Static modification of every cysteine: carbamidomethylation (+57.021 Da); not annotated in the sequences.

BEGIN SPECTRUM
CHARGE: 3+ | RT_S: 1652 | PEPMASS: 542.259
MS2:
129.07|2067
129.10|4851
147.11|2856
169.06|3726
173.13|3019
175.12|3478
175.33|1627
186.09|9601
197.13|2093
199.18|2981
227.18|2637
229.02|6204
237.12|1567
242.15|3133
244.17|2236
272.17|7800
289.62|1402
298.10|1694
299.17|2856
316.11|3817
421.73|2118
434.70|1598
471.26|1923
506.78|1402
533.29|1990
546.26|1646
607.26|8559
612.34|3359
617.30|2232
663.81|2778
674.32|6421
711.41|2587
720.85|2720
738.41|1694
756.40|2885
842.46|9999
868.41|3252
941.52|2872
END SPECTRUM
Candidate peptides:
* GQLLSEEGHGAGQEGR | 0.99
Mods: none; Elemental formula: C65H105N23O26; Theoretical neutral mass: 1623.7601 Da; Intensity explained: 40%; Backbone bonds with an ion: 8 of 15; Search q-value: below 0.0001; Source protein: Nesprin-1 (SYNE1, Q8NF91); Position in protein: 2581-2596; Organism: Homo sapiens; Measured neutral mass: 1623.755 Da
Peak assignments: 169.06 b2-NH3; 175.12 y1; 186.09 b2; 298.10 internal-EEG-H2O; 299.17 b3; 316.11 internal-EEG; 434.70 y9++; 546.26 y5; 607.26 y12++; 617.30 y6; 663.81 y13++; 674.32 y7; 868.41 y9
Looks chimeric with: AAVMVHQLSK, charge 2, m/z 542.30; its peaks: 147.11 y1; 242.15 b3; 612.34 y5; 711.41 y6; 842.46 y7; 941.52 y8

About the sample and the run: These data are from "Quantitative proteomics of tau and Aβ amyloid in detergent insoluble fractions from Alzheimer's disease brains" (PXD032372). Source species: Homo sapiens. Proteins were subjected to digestion with trypsin. Spectra from Orbitrap Eclipse, fragmentation method HCD.